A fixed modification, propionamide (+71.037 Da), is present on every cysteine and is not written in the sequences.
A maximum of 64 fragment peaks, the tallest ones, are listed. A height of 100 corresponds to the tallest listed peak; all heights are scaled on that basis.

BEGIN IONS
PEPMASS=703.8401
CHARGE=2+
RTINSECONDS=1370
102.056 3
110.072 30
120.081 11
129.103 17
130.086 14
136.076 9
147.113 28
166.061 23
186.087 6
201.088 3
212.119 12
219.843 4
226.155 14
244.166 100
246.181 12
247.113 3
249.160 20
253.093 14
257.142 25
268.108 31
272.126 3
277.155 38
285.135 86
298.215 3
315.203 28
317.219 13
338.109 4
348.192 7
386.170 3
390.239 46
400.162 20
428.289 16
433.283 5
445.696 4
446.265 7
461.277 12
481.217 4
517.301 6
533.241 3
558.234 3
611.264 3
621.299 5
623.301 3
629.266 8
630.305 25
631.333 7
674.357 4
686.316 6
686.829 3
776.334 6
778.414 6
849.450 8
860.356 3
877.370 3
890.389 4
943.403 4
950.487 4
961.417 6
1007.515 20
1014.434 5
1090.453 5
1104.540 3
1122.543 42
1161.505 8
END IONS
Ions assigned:
- 147.113: y1
- 246.181: y2
- 317.219: y3
- 446.265: y4
- 517.301: y5
- 631.333: y6
- 778.414: y7
- 849.450: y8
- 950.487: y9
- 1007.515: y10
- 1122.543: y11
- 630.305: y12++
- 285.135: b2
- 400.162: b3
- 558.234: b5
- 629.266: b6
- 776.334: b7
- 890.389: b8
- 445.696: b8++
- 961.417: b9
- 481.217: b9++
- 1090.453: b10
- 1161.505: b11
- 129.103: y1-H2O
- 130.086: y1-NH3
- 1104.540: y11-H2O
- 621.299: y12-H2O++
- 611.264: b6-H2O
- 943.403: b9-H2O
- 257.142: a2
- 186.087: internal NA
- 201.088: internal AE
- 253.093: internal HD
- 272.126: internal AEA
- 386.170: internal NAEA
- 102.056: imm E
- 110.072: imm H
- 120.081: imm F
Shortlist:
* FHDGTAFNAEAVK	firm
Modifications: none | Formula: C63H91N17O20 | Calculated mass: 1405.6626 Da | Intensity explained: 54% | Backbone bonds with an ion: 12 of 12 | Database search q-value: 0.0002 | Residues the ladder does not order: none

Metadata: The proteins underwent trypsin digestion. Analysis was carried out on Q Exactive.